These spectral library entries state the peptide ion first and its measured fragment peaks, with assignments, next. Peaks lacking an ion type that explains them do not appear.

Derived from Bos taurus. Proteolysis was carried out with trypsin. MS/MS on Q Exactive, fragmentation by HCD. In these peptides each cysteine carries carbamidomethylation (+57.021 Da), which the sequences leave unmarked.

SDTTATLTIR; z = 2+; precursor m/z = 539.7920
175.0713 | 166 [a2]
175.1216 | 110 [y1]
203.0661 | 338 [b2]
286.1041 | 112 [b3-H2O]
288.2028 | 73 [y2]
304.1147 | 116 [b3]
379.2320 | 60 [y7-H2O++]
387.1497 | 142 [b4-H2O]
389.2500 | 216 [y3]
429.7556 | 77 [y8-H2O++]
458.1876 | 44 [b5-H2O]
487.2695 | 57 [y9-H2O++]
502.3336 | 222 [y4]
603.3821 | 789 [y5]
674.4194 | 1000 [y6]
757.4500 | 76 [y7-H2O]
775.4680 | 636 [y7]
858.4977 | 42 [y8-H2O]
876.5175 | 334 [y8]
Match confidence: near certain